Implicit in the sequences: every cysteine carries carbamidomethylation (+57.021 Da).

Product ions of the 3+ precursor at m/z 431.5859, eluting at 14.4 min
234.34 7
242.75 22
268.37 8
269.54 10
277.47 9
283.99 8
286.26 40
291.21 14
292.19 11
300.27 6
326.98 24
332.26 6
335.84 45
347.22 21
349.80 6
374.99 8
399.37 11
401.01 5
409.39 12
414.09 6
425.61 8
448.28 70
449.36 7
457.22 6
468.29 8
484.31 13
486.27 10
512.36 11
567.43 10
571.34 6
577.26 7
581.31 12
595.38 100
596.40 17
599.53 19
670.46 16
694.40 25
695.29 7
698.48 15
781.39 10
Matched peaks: 347.22 y3 +TAR; 448.28 y4 +T; 595.38 y5 +F; 694.40 y6 +V; 781.39 y7 +S; 399.37 b3 +RKN; 512.36 b4 +L; 599.53 b5 +S; 300.27 b5²⁺; 698.48 b6 +V; 349.80 b6²⁺; 577.26 y5-H2O; 291.21 b5-H2O²⁺; 484.31 a4; 425.61 p-H2O³⁺; 449.36 y4 M+1; 596.40 y5 M+1; 695.29 y6 M+1
Candidate peptides:
  RKNLSVFTTAR | 0.99
Modified residues: none
Molecular formula: C56H97N19O16
Protein: Large ribosomal subunit protein eL20 (rpl-18A, O44480)
Residues: 164-174
Protein's organism: Caenorhabditis elegans
Measured neutral mass: 1291.736 Da

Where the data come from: Source organism: Caenorhabditis elegans. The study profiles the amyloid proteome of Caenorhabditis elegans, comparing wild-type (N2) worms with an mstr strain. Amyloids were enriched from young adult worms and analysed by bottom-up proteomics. Recorded for this sample: strain: N2; genotype: wild type; material: whole worms; time: young adult; extract: amyloid enrichment (water-recovered, NaCl-precipitated insoluble fraction). Enzyme: trypsin. Fragmentation was carried out by HCD, with Orbitrap Fusion Lumos as the instrument. Fragments were measured at unit resolution, so match them within 0.5 m/z.